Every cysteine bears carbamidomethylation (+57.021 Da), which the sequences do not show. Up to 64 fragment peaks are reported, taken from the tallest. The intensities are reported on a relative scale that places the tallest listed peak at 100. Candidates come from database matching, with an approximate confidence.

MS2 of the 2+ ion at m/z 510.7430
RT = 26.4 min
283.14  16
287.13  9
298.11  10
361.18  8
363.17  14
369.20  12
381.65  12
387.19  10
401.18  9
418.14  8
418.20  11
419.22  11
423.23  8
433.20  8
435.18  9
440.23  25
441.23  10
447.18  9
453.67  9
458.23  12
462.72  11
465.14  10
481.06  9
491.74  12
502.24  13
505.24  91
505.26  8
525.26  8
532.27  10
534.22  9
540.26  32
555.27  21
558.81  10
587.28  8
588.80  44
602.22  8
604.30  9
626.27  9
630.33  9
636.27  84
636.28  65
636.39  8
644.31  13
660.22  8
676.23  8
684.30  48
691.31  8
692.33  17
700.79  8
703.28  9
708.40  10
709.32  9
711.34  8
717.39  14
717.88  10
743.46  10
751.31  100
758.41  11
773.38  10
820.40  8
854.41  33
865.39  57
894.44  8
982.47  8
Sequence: GVLDMSGGER
How sure: 99%
PTMs: none
Matched intensity: 25%
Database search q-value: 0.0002
From protein: FepC-type transporter protein (CCNA_01251, A0A0H3C7H8)
Peak labels: y3 361.18 | y4 418.20 | y5 505.24 | y6 636.28 | y7 751.31 | y4-17 401.18

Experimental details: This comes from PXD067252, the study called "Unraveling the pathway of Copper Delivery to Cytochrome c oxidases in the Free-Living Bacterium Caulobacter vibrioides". Material from Caulobacter vibrioides NA1000 was analysed. Sample details: strain: NA1000; material: whole cells. Enzyme used for proteolysis: trypsin. Spectrometer: timsTOF Pro.